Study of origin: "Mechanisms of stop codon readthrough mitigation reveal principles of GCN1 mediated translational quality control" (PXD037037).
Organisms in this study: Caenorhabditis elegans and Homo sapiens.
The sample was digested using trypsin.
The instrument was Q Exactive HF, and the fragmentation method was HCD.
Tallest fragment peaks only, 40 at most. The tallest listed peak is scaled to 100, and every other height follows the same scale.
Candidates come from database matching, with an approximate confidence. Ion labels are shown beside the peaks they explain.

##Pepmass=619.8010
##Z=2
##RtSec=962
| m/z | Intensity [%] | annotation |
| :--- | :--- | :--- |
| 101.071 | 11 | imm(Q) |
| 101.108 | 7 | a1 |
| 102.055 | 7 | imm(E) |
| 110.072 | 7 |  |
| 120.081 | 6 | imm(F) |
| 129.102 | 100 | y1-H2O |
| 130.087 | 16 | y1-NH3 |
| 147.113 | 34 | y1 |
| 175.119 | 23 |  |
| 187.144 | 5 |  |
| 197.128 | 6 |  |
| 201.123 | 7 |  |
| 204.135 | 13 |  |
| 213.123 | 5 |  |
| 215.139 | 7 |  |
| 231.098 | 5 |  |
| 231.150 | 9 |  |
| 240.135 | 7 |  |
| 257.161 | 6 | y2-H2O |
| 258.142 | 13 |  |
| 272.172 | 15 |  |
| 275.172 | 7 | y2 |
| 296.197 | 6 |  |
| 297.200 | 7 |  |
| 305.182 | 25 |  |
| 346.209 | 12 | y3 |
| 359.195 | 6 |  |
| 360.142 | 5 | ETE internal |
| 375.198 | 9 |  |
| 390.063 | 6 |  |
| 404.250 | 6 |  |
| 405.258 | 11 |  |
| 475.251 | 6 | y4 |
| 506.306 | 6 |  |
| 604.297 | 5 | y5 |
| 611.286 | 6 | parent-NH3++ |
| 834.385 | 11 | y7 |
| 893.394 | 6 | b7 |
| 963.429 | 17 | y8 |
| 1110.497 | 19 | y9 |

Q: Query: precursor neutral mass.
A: 1237.587 Da, which is the difference m/z − 1.00728 multiplied by 2.

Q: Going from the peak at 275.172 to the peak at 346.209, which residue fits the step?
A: That is a gap of 71.037, so it matches alanine (A) (residue mass 71.037).

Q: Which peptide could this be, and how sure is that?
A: KFETEEEAQK
Reliability: 0.99
Alternatives: none

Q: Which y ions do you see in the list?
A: y1, y2, y3, y4, y5, y7, y8 and y9.

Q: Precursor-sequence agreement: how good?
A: Compared with the calculated m/z (619.7986), the error amounts to +3.9 ppm.

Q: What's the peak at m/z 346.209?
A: The peak at m/z 346.209 belongs to y3, i.e. the last 3 residues (AQK), charge 1+.